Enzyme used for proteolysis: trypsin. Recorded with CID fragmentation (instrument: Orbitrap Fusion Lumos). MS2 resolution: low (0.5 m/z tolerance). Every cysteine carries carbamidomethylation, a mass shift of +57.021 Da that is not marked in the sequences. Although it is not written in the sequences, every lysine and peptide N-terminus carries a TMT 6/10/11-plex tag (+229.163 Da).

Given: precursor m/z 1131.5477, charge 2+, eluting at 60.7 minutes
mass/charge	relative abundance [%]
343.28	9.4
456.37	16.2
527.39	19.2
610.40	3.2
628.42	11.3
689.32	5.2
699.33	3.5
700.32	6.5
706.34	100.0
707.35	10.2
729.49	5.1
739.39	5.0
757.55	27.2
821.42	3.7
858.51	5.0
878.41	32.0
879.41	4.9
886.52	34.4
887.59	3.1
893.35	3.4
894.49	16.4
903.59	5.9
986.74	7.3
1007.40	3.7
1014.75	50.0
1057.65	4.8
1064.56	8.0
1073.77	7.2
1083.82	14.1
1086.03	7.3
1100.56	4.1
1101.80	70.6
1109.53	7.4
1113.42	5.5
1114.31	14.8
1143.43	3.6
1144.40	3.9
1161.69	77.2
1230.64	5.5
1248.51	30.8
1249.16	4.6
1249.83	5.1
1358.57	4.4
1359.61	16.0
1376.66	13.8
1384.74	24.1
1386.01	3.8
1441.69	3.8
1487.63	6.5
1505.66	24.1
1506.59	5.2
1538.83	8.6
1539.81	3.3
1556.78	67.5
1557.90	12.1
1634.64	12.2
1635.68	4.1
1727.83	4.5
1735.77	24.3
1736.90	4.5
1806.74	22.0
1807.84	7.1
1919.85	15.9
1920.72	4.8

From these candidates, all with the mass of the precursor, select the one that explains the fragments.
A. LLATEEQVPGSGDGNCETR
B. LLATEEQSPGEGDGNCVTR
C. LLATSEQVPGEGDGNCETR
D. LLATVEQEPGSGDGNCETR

B
b and y ion matches: 16 for A, 26 for B, 9 for C and 10 for D.

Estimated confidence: near certain
Annotation: 706.34 (y6) | 821.42 (y7) | 878.41 (y8) | 1007.40 (y9) | 1064.56 (y10) | 1161.69 (y11) | 1248.51 (y12) | 1376.66 (y13) | 1505.66 (y14) | 1634.64 (y15) | 1735.77 (y16) | 1806.74 (y17) | 1919.85 (y18) | 343.28 (b1) | 456.37 (b2) | 527.39 (b3) | 628.42 (b4) | 757.55 (b5) | 886.52 (b6) | 1014.75 (b7) | 1101.80 (b8) | 1384.74 (b11) | 1441.69 (b12) | 1556.78 (b13) | 1727.83 (b15) | 689.32 (y6-NH3) | 1143.43 (y11-H2O) | 1144.40 (y11-NH3) | 1230.64 (y12-H2O) | 1358.57 (y13-H2O) | 1359.61 (y13-NH3) | 1487.63 (y14-H2O) | 610.40 (b4-H2O) | 739.39 (b5-H2O) | 1538.83 (b13-H2O) | 729.49 (a5) | 858.51 (a6) | 986.74 (a7) | 1073.77 (a8) | 707.35 (y6 M+1) | 879.41 (y8 M+1) | 887.59 (b6 M+1) | 1506.59 (y14 M+1) | 1557.90 (b13 M+1) | 1635.68 (y15 M+1) | 1736.90 (y16 M+1) | 1807.84 (y17 M+1) | 1920.72 (y18 M+1)